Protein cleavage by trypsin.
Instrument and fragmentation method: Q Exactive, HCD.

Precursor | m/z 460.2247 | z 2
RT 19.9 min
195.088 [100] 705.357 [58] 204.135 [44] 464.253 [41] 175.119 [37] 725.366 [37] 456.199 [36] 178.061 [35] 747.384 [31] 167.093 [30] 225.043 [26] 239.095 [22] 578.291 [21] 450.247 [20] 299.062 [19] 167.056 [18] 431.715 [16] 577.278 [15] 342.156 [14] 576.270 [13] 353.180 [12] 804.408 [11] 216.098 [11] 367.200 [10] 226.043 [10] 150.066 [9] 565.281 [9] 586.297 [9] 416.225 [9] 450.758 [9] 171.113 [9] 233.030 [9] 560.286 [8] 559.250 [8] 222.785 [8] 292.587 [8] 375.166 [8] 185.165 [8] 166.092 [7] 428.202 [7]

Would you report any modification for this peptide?
None.

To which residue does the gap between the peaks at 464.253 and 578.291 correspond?
Difference 114.038, in line with asparagine (N) (residue mass 114.043).

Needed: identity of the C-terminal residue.
The residue is lysine (K).

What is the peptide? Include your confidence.
GHFNPYGK
Posterior probability: 0.99

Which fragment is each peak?
a_2 (167.09), b_2 (195.09), y_2 (204.14), b_3 (342.16), y_3 (367.20), int. NPY (375.17), a_4 (428.20), y_7²⁺ (431.72), b_4 (456.20), y_4 (464.25), y_5 (578.29), y_6 (725.37)

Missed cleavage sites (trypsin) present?
There are none.

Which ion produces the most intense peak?
For m/z 195.088, the assignment is b_2: the first 2 residues (GH), charge 1+.